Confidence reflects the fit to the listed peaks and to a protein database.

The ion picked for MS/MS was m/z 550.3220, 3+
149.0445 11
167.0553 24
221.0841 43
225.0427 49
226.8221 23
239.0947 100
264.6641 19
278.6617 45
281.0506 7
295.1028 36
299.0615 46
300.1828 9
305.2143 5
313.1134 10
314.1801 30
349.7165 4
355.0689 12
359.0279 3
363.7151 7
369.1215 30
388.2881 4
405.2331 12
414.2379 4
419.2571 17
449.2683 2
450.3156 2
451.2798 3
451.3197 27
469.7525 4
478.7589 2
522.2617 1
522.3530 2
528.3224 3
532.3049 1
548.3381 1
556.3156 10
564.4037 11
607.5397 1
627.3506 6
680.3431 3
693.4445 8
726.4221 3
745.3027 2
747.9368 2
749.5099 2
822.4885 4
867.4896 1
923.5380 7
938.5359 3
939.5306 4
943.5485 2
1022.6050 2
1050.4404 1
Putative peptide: (+304.21)-NHAVTEEIK(+304.21), 0.99
Modified residues: a TMTpro tag on the N-terminus and a TMTpro tag on K9 | Elemental formula: C60[13C]14H123N15[15N]4O22 | Calculated monoisotopic mass: 1647.9441 Da | Mass error: +0.0 ppm | Explained intensity: 31% | Neutral mass: 1647.944 Da
Peak identities: 278.6617: b2++, 305.2143: tag ion, 314.1801: b3++, 363.7151: b4++, 405.2331: b5-H2O++, 414.2379: b5++, 419.2571: b1, 451.3197: y1, 469.7525: b6-H2O++, 478.7589: b6++, 528.3224: a2, 556.3156: b2, 564.4037: y2, 627.3506: b3, 693.4445: y3, 726.4221: b4, 822.4885: y4, 923.5380: y5, 1022.6050: y6

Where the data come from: Proteins were cut into peptides with trypsin. Mass spectrometer: Orbitrap Fusion Lumos.